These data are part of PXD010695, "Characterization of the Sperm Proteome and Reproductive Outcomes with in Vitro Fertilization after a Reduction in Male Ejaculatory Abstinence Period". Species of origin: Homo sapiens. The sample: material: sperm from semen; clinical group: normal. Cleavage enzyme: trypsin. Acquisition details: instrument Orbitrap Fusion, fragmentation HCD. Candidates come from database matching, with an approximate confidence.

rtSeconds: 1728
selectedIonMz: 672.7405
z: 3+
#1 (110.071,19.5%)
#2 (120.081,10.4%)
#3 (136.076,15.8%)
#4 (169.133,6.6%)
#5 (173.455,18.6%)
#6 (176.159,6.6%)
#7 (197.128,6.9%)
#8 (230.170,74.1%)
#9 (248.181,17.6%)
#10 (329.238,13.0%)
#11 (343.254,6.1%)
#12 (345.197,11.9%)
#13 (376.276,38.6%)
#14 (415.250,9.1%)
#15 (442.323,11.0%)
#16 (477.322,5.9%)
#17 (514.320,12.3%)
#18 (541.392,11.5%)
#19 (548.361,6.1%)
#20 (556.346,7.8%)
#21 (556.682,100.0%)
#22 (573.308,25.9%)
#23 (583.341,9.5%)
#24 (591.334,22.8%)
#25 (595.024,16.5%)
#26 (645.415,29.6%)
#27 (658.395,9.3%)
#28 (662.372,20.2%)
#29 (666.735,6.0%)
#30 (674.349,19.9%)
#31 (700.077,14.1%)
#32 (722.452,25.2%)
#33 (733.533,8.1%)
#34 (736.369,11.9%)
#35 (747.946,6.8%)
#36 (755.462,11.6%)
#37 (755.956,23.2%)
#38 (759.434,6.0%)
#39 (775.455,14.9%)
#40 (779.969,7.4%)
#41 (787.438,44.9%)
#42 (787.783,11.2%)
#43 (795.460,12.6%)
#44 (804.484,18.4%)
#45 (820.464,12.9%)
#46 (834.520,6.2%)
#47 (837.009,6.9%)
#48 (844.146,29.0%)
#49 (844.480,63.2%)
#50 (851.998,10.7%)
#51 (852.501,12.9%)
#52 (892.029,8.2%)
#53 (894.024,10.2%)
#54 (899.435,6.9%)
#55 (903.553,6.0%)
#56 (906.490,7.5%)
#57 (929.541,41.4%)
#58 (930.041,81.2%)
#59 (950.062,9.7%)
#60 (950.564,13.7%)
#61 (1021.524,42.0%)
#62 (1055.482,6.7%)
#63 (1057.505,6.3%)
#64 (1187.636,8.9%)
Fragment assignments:
376.276: y1
733.533: y2
722.452: y8^2+
779.969: y9^2+
345.197: b1
573.308: b3
736.369: b4
899.435: b5
1057.505: b7
666.735: precursor-H2O^3+
136.076: immonium Y
230.170: whole tag
Ranking:
#1 (+229.16)-DLDYYGTLLK(+229.16)K(+229.16) - 0.90
Elemental formula: C86[13C]12H157N16[15N]3O25
Monoisotopic mass: 2015.1912 Da
Precursor mass error: +4.2 ppm
From protein: AP-1 complex subunit beta-1 (AP1B1, Q10567)
Residues: 273-283
Species: Homo sapiens